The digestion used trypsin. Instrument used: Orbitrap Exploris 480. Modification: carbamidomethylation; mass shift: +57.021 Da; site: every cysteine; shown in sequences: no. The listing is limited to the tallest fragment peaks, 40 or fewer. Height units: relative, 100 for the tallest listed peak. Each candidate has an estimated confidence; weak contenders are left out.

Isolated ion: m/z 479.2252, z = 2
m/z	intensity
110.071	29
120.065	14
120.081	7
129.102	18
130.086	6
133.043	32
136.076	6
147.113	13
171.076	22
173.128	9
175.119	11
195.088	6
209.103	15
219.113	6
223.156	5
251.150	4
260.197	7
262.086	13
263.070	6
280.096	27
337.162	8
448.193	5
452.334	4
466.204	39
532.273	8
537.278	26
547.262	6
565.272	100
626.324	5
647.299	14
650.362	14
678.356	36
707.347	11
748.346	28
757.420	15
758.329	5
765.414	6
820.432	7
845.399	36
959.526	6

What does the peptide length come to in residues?
Residues: 9.

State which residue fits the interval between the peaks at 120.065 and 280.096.
The residue mass of cysteine (C) with carbamidomethylation is 160.031, which matches the gap of 160.031.

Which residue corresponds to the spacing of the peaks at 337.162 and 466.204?
The distance between the peaks is 129.042, which fits the residue mass of glutamate (E), 129.043.

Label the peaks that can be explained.
- y1, 120.065
- y2, 280.096
- b2, 209.103
- b4, 337.162
- b5, 466.204
- b6, 565.272
- b7, 678.356
- y2-H2O, 262.086
- b5-H2O, 448.193
- b6-H2O, 547.262
- a6, 537.278
- a7, 650.362
- imm H, 110.071
- imm C(cam), 133.043

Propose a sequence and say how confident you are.
HAGAEVICT (almost certain)

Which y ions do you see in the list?
y1 and y2.